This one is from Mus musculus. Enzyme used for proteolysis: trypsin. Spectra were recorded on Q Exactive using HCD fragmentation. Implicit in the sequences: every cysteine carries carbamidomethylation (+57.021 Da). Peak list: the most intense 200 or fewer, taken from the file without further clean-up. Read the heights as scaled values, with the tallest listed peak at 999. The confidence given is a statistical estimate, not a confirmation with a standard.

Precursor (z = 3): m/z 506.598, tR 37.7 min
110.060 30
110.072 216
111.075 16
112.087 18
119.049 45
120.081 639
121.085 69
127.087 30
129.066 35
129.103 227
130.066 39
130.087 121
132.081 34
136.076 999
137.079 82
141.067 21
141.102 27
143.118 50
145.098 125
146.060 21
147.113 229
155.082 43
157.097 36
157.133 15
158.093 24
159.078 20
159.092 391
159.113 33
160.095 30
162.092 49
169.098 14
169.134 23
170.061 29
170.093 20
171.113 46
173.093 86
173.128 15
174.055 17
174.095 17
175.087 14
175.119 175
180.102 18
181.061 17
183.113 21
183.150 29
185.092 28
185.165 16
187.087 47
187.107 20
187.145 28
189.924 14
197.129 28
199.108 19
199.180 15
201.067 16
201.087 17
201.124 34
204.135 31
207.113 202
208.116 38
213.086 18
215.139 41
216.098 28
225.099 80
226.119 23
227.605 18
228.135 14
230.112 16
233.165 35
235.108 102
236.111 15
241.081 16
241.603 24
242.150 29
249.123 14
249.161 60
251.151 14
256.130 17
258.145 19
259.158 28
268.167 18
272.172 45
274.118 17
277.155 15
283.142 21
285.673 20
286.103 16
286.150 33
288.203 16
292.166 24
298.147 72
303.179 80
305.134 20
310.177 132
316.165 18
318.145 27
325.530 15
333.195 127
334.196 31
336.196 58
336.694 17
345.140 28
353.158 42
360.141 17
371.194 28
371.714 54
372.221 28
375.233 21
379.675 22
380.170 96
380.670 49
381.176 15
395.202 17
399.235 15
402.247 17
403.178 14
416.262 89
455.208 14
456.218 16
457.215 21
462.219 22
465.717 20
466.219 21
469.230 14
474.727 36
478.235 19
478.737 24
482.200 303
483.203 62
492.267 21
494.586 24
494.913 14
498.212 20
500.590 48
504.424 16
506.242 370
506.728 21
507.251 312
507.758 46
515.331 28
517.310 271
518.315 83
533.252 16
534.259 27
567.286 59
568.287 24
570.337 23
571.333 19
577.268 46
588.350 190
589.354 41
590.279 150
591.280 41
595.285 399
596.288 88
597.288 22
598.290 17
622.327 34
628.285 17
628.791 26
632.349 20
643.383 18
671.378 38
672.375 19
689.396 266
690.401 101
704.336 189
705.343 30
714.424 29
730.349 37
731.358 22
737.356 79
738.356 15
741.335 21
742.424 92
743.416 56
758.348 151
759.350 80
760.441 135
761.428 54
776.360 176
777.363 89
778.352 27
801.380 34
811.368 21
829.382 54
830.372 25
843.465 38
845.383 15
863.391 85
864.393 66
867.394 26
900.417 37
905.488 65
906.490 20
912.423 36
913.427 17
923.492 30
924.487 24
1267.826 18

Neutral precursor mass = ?
1516.772 Da, calculated as (m/z − 1.00728) × 3.

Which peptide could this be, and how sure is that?
HSQELYATATLQR (confidence 0.99)

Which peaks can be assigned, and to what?
110.072 = imm H, 111.075 = imm H iso1, 112.087 = imm R-NH3, 136.076 = imm Y, 137.079 = imm Y iso1, 145.098 = internal AT-CO, 155.082 = internal AT-H2O, 158.093 = y1-NH3, 173.093 = internal AT, 174.095 = internal AT iso1, 175.119 = y1, 187.145 = internal TL-CO, 197.129 = internal TL-H2O, 207.113 = internal YA-CO, 208.116 = internal YA-CO iso1, 215.139 = internal TL, 216.098 = internal SQ, 225.099 = b2, 235.108 = internal YA, 236.111 = internal YA iso1, 241.603 = b4++, 242.150 = internal LQ, 249.161 = internal LY-CO, 259.158 = y4++, 277.155 = internal LY, 285.673 = y5-H2O++, 286.150 = y2-NH3, 298.147 = b5++, 303.179 = y2, 336.196 = y6-H2O++, 336.694 = y6-H2O++ iso1, 345.140 = internal SQE, 353.158 = b3, 371.194 = internal QEL, 371.714 = y7-H2O++, 379.675 = b6++, 399.235 = y3-NH3, 416.262 = y3, 465.717 = b8++, 466.219 = b8++ iso1, 482.200 = b4, 483.203 = b4 iso1, 500.590 = precursor-H2O+++, 517.310 = y4, 518.315 = y4 iso1, 534.259 = internal QELY, 567.286 = a5, 568.287 = a5 iso1, 570.337 = y5-H2O, 577.268 = b5-H2O, 588.350 = y5, 589.354 = y5 iso1, 595.285 = b5, 596.288 = b5 iso1, 597.288 = b5 iso2, 598.290 = b5 iso3, 671.378 = y6-H2O, 672.375 = y6-H2O iso1, 689.396 = y6, 690.401 = y6 iso1, 730.349 = a6, 731.358 = a6 iso1, 742.424 = y7-H2O, 758.348 = b6, 759.350 = b6 iso1, 760.441 = y7, 811.368 = b7-H2O, 829.382 = b7, 905.488 = y8-H2O, 906.490 = y8-H2O iso1, 912.423 = b8-H2O, 913.427 = b8-H2O iso1, 923.492 = y8

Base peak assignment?
m/z 136.076 = imm Y; the immonium ion of tyrosine.

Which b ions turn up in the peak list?
b2, b3, b4, b5, b6, b7 and b8.